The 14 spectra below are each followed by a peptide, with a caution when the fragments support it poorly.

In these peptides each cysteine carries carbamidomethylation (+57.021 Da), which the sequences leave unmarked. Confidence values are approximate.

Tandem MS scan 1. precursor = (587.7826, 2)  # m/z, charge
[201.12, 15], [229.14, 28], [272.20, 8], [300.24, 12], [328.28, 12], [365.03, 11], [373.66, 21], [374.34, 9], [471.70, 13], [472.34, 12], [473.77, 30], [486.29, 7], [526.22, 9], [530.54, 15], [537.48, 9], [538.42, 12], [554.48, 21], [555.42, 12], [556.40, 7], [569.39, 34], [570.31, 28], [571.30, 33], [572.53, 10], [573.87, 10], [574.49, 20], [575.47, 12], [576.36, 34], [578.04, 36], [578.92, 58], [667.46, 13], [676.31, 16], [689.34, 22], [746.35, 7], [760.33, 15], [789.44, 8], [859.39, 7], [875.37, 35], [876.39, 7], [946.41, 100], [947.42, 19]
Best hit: VEAN[Deamidated]ADDQIAK
Probability correct: 99%
Modified residues: deamidation on N4; Molecular formula: C48H79N13O21; Backbone bonds with an ion: 5 of 10; Residues the ladder does not order: D6-K11
Peak assignments: a2 or y2-NH3 (201.12), b2 (229.14), a3 (272.20), b3 (300.24), y9^2 (473.77), b5 (486.29), y10^2 (538.42), p-H2O^2 (578.92), y6 (689.34), y7 (760.33), y8 (875.37), y8 isotope (876.39), y9 (946.41), y9 isotope (947.42)

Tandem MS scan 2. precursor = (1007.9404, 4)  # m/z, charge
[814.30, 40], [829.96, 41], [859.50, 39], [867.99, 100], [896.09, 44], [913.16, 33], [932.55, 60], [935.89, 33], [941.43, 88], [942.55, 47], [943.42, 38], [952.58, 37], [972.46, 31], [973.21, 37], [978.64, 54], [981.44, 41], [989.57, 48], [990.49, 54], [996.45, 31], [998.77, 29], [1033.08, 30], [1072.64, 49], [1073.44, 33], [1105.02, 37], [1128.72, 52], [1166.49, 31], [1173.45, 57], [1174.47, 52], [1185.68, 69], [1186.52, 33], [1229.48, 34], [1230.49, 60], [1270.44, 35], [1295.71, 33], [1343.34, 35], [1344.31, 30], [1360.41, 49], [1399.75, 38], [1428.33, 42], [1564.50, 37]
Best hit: EYMETQMGPDYYYGRPYPQPAM[Oxidation]IGPYVYDMETR selected as M+1
Probability correct: 70%
Other candidates: EYMETQM[Oxidation]GPDYYYGRPYPQPAMIGPYVYDMETR selected as M+1, probability 10%; EYM[Oxidation]ETQMGPDYYYGRPYPQPAMIGPYVYDMETR selected as M+1, probability 5%
The doubt is over which residue is modified.
Peak assignments (first sequence): y6 (814.30), b7 or y7 (913.16), y26-H2O^3 (1033.08), y18^2 (1072.64), y9 (1173.45), y9 isotope (1174.47), b19^2 (1185.68), y10 (1230.49), b22^2 or y11 (1343.34), b23^2 (1399.75), b24^2 (1428.33)

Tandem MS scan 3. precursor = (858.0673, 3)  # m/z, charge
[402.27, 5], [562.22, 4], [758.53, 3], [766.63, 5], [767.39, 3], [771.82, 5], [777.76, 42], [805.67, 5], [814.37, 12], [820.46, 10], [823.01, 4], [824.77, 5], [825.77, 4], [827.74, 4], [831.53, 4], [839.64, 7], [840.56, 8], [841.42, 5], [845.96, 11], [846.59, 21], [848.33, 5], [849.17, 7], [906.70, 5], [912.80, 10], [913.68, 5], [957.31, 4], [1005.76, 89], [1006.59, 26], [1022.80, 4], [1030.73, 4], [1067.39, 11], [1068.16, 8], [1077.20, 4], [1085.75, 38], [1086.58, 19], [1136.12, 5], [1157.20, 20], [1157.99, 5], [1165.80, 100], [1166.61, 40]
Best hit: LQCCPTSDGSAAAILCSEEFVKK selected as M+1
Probability correct: 90%
Modified residues: only the fixed ones; Molecular formula: C107H175N29O38S3; Backbone bonds with an ion: 7 of 22; Residues the ladder does not order: S7-D8, G9-K23
Peak assignments: b3 (402.27), b4 (562.22), y21^3 (777.76), y15^2 (805.67), y22-H2O^3 or y22-NH3^3 (814.37), y22^3 (820.46), y17^2 (906.70), y18^2 (957.31), y19^2 (1005.76), y20^2 (1085.75), y21^2 (1165.80)

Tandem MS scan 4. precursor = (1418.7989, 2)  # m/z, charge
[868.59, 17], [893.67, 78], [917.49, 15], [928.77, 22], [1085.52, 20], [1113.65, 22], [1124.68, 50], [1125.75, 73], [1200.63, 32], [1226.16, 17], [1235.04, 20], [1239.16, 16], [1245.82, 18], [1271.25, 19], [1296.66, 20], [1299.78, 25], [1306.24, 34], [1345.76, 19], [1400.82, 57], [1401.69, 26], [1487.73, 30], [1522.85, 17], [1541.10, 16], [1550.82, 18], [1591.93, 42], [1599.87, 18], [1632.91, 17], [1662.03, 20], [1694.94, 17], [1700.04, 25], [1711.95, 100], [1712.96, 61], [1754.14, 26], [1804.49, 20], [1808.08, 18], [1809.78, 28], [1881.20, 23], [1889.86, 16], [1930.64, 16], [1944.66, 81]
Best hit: VVAVIGAVVDVQFDDALPQILNALEVK selected as M+1
Probability correct: 45%
Other candidates: VVAVIGAVVDVQFDDALPQILN[Deamidated]ALEVK, probability 5%
Either deamidation, or the instrument picked a heavier isotope.
Peak assignments (first sequence): y20^2 (1113.65), y10 (1124.68), b17-NH3 (1694.94), b17 (1711.95), b17 isotope (1712.96)

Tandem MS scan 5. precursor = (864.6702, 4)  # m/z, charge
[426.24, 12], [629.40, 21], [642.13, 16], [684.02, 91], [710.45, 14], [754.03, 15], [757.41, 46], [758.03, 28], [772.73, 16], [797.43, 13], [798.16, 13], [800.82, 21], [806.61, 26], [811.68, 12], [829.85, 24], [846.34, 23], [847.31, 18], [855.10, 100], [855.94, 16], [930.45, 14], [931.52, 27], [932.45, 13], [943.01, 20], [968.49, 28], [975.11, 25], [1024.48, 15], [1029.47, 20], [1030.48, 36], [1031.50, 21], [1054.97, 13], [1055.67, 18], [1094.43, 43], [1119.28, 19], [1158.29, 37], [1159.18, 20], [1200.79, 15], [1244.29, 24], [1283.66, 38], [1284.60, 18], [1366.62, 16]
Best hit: LVHGGAPQSGDTWLSSGGQLCQYSPNQPFPLR selected as M+1
Probability correct: 90%
Modified residues: only the fixed ones; Molecular formula: C152H228N44O47S; Backbone bonds with an ion: 8 of 31; Residues the ladder does not order: L1-L14, G17-C21, P25-N26, P28-R32
Peak assignments: y5 (629.40), b14^2 (710.45), b15^2 or y12^2 (754.03), y6 (757.41), b16^2 (797.43), y16^2 (931.52), y8 (968.49), y17^2 or b20^2 (975.11), b21^2 (1054.97), b22^2 (1119.28), b23^2 (1200.79), b24^2 (1244.29), b25-H2O^2 (1283.66)

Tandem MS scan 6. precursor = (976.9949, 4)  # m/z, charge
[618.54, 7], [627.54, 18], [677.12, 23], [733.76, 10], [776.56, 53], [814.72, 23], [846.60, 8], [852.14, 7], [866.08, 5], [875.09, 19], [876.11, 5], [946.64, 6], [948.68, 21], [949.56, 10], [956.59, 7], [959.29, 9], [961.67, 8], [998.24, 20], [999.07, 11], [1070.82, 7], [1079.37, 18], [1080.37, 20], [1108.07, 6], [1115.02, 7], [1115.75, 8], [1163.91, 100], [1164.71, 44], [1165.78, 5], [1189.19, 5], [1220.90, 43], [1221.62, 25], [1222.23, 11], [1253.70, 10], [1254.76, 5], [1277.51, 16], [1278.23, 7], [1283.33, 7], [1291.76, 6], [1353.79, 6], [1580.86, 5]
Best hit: ELPDEDKIELAVINPAYVM[Oxidation]GPVIN[Deamidated]GSMSTSSEVVKR
Probability correct: 60%
Other candidates: ELPDEDKIELAVINPAYVMGPVIN[Deamidated]GSM[Oxidation]STSSEVVKR, probability 10%
The doubt is over which residue is modified.
Peak assignments (first sequence): b11^2 (627.54), b12^2 (677.12), b13^2 (733.76), y16^2 (846.60), y18^2 (948.68), y19^2 (998.24), b19^2 or y20^2 (1079.37), y21^2 (1115.02), y22^2 (1163.91), y23^2 (1220.90), y34^3 (1221.62), b11 (1253.70), b11 isotope (1254.76), y24^2 (1277.51)

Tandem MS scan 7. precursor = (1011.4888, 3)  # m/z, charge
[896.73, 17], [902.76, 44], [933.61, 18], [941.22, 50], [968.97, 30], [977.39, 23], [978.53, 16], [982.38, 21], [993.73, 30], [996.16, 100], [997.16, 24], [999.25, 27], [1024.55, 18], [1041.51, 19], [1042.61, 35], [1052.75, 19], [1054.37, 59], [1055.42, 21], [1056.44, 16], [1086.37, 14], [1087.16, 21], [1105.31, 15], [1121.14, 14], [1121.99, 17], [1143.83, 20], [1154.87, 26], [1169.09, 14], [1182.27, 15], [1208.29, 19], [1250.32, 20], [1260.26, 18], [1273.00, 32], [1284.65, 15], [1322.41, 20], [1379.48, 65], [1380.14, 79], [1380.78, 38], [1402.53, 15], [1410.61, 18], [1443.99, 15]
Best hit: VLN[Deamidated]GEYDHIPEVAFYMVGHIEEVDQK
Probability correct: 60%
Other candidates: VLNGEYDHIPEVAFYMVGHIEEVDQK selected as M+1, probability 20%
Either deamidation, or the instrument picked a heavier isotope.
Peak assignments (first sequence): y17^2 (996.16), b9 (1042.61), y18^2 (1052.75), y9 (1054.37), y9 isotope (1055.42), b19^2 (1087.16), y19^2 (1121.14), b20^2 (1143.83), b21^2 (1208.29), y21^2 (1260.26), b22^2 (1273.00), y11 (1284.65), b23^2 (1322.41), b24^2 (1379.48), y24^2 (1410.61), b25^2 (1443.99)

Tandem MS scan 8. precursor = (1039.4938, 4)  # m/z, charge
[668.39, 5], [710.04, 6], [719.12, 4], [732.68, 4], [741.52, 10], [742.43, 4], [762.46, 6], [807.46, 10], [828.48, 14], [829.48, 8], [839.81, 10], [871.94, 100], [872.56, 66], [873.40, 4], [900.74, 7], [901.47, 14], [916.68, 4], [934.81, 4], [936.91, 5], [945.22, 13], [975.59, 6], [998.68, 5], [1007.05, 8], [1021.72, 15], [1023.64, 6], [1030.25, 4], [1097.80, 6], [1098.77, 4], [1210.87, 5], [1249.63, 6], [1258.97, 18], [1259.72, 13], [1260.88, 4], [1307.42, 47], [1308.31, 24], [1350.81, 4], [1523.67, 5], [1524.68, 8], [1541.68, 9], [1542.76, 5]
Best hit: SPPANDNYEYTTTSPPPQPQQSTMHVQPKPQATSTATR selected as M+1
Probability correct: 45%
Peak assignments: y22^3 (807.46), y23^3 (839.81), y24^3 (871.94), y20^2 (1097.80), y23-H2O^2 (1249.63), y23^2 (1258.97), y24^2 (1307.42), y25^2 (1350.81), b14-H2O (1523.67), b14-NH3 (1524.68), b14 (1541.68), b14 isotope (1542.76)

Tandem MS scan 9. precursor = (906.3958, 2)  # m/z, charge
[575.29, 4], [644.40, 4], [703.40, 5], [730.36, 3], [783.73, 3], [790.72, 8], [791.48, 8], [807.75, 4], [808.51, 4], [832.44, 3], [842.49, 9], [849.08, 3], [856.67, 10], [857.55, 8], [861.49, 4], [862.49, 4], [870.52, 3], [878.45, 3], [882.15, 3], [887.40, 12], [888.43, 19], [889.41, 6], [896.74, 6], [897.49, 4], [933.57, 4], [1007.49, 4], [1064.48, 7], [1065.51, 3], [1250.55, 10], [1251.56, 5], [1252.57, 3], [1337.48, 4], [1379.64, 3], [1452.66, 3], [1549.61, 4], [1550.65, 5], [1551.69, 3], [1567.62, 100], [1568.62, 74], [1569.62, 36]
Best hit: VMNSEGEMTEKSEDPK selected as M+1
Probability correct: 99%
Modified residues: none; Molecular formula: C72H119N19O31S2; Backbone bonds with an ion: 10 of 15; Residues the ladder does not order: M2-S4, G6-E7, S12-E13, P15-K16
Peak assignments: y5 (575.29), y6 (703.40), b7-NH3 (730.36), y7 (832.44), y15^2 (856.67), b8 (878.45), y8 (933.57), y9 (1064.48), y9 isotope (1065.51), y11 (1250.55), y11 isotope (1251.56), y12 (1379.64), b13 (1452.66), b14-H2O (1549.61), b14-NH3 (1550.65), b14-NH3 isotope (1551.69), b14 (1567.62), b14 isotope (1568.62)

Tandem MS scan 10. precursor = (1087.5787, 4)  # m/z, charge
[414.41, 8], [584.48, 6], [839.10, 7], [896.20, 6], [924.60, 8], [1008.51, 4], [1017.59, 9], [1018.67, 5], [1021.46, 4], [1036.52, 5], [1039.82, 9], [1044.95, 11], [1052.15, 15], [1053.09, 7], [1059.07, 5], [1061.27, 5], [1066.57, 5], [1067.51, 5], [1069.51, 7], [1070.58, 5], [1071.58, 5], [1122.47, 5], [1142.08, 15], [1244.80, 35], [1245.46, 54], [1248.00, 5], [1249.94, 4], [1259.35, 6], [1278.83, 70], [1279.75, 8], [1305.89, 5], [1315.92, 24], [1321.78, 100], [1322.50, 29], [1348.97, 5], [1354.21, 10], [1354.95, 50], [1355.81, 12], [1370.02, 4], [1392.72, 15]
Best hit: ATLVETPLVFTEETVVDKIQVWGNPPVTPDEELDPAIRK selected as M+1
Probability correct: 85%
Modified residues: none; Molecular formula: C197H313N47O63; Backbone bonds with an ion: 7 of 38; Residues the ladder does not order: A1-V4, E5-T6, P7-V9, F10-V21, W22-G23, P25-D34, P35-K39
Peak assignments: y5 (584.48), y15^2 (839.10), y16^2 (896.20), y18^2 (1017.59), y30^3 (1142.08), y33^3 (1244.80), b23^2 (1278.83), y35^3 (1321.78)

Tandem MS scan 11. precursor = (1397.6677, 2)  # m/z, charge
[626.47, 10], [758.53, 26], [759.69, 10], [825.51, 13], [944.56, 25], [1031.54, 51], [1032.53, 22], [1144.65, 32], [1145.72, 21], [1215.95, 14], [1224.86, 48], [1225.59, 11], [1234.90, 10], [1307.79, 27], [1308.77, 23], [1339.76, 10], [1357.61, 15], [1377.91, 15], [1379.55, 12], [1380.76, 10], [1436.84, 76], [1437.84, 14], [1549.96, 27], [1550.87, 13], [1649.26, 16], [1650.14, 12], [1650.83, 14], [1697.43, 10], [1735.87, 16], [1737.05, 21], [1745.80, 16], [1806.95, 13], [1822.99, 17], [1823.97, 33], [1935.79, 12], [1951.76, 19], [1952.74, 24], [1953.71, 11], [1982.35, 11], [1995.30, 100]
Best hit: ETDPAETVQSWIEYLSGETWNPLK selected as M+1
Probability correct: 90%
Modified residues: none; Molecular formula: C126H185N29O43; Backbone bonds with an ion: 10 of 23; Residues the ladder does not order: E1-D3, P4-Q9, G17-E18, T19-K24
Peak assignments: y6 (758.53), y6 isotope (759.69), b8-H2O (825.51), y8 (944.56), y9 (1031.54), y9 isotope (1032.53), y10 (1144.65), y10 isotope (1145.72), y21^2 (1224.86), y11 (1307.79), y11 isotope (1308.77), b12-H2O (1339.76), b12 (1357.61), y12 (1436.84), y12 isotope (1437.84), y13 (1549.96), y13 isotope (1550.87), y14 (1735.87), y14 isotope (1737.05), b15-NH3 (1745.80), y15 (1822.99)

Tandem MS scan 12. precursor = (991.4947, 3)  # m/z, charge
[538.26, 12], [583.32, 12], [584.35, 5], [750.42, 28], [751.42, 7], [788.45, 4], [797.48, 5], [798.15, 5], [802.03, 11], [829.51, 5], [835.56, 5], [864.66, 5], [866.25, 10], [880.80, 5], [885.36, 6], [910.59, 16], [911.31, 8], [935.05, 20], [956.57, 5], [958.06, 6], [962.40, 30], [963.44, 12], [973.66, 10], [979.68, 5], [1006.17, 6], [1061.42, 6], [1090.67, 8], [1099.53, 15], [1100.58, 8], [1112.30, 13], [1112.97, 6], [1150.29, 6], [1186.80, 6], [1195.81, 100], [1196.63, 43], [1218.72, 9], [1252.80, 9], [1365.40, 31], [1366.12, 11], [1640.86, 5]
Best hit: KDPEIPLGELYN[Deamidated]NIYIHPDPDYTVR
Probability correct: 60%
Other candidates: KDPEIPLGELYNN[Deamidated]IYIHPDPDYTVR, probability 20%
The doubt is over which residue is modified.
Peak assignments (first sequence): y4 (538.26), b5 (583.32), b5 isotope (584.35), y6 (750.42), y6 isotope (751.42), y20^3 (797.48), y13^2 (802.03), b15^2 (880.80), y23^3 (910.59), y8 (962.40), y8 isotope (963.44), b9 (979.68), b17^2 (1006.17), y18^2 (1090.67), y9 (1099.53), y9 isotope (1100.58), b19^2 (1112.30), y20-H2O^2 (1186.80), y20^2 (1195.81), y23^2 (1365.40)

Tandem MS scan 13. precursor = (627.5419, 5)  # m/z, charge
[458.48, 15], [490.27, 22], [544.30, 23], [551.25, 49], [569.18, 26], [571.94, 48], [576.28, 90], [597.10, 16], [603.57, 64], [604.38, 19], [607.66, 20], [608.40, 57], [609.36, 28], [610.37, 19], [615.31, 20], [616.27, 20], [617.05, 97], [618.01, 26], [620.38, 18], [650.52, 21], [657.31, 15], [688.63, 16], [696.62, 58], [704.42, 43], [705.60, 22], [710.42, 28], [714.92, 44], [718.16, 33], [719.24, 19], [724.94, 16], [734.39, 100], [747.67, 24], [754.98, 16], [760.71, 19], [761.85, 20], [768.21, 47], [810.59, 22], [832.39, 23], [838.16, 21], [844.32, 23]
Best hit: HLAVLDKQEDEIKHTISEITQTITELK selected as M+1
Probability correct: 65%
Peak assignments: y4 (490.27), y5 (603.57), y5 isotope (604.38), b12^2 or b18^3 (696.62), y6 (704.42), y6 isotope (705.60), b19^3 (734.39), b13^2 (760.71), y7 (832.39)

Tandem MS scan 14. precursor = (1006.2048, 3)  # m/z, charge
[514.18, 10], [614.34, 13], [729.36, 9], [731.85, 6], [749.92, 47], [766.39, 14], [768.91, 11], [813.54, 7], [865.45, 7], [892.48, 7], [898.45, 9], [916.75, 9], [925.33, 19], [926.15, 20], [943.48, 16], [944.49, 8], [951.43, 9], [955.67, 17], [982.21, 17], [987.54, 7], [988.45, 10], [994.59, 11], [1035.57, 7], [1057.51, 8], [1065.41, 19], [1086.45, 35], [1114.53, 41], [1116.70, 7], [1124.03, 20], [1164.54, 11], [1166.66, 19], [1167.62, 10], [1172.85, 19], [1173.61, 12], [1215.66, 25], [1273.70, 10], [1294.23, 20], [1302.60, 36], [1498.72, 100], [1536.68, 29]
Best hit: IHTSTITVSILPQPEEVNITIDPNDLR selected as M+1
Probability correct: 50%
Other candidates: IHTSTITVSILPQPEEVN[Deamidated]ITIDPNDLR, probability 10%
Either deamidation, or the instrument picked a heavier isotope.
Peak assignments (first sequence): y5 (614.34), y6 (729.36), y16^2 or y8-H2O (925.33), y8 (943.48), y8 isotope (944.49), y17^2 (982.21), b10-H2O (1035.57), b11 (1166.66), b11 isotope (1167.62)

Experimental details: The sample was taken from Magallana gigas. Digestion was done with trypsin. The fragment scans are low resolution (about ±0.5 m/z).